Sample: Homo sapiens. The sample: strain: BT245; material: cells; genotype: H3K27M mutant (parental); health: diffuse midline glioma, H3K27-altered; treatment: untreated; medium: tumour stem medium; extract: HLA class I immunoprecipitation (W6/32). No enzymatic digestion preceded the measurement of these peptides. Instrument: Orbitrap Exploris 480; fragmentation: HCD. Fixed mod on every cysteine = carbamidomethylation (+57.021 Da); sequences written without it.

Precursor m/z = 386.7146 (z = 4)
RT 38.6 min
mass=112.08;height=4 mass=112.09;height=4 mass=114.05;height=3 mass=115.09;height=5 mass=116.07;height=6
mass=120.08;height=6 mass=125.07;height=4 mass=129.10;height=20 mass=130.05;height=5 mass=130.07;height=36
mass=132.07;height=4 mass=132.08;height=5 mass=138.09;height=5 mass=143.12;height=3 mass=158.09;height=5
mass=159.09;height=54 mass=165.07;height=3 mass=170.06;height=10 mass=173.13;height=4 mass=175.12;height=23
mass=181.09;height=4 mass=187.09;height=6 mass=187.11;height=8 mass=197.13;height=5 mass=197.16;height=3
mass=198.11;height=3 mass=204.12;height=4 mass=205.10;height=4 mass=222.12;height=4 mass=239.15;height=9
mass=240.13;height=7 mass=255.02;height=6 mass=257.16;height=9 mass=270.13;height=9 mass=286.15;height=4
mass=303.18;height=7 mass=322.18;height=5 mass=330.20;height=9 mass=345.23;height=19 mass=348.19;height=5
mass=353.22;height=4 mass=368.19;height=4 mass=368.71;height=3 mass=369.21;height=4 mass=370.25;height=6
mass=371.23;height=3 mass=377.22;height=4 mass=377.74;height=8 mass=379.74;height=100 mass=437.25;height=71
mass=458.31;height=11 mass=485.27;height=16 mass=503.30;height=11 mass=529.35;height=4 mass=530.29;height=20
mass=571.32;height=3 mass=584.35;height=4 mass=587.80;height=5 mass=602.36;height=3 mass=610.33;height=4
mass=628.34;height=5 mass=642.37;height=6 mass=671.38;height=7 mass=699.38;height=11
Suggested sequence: KQLDWDVRSIQR, secure
Mods: none | Monoisotopic mass: 1542.8267 Da | Precursor mass error: +1.7 ppm | Matched intensity: 59% | Protein: Ceramide synthase 6 (CERS6, Q6ZMG9) | Protein positions: 104-115 | Precursor neutral mass: 1542.829 Da | Stretches of unproven order: K1-Q2, S9-I10
What each peak is:
* 112.09 = imm(R-17)
* 120.08 = b2-18(2+)
* 158.09 = y1-17
* 159.09 = imm(W)
* 175.12 = y1
* 239.15 = b2-18
* 240.13 = b2-17
* 257.16 = b2
* 286.15 = y2-17
* 303.18 = y2
* 330.20 = y5(2+)
* 353.22 = b3-17
* 370.25 = b3
* 371.23 = y6-17(2+)
* 379.74 = y6(2+)
* 437.25 = y7(2+)
* 485.27 = b4
* 503.30 = y4
* 530.29 = y8(2+)
* 587.80 = y9(2+)
* 642.37 = y5-17
* 699.38 = y11-18(2+)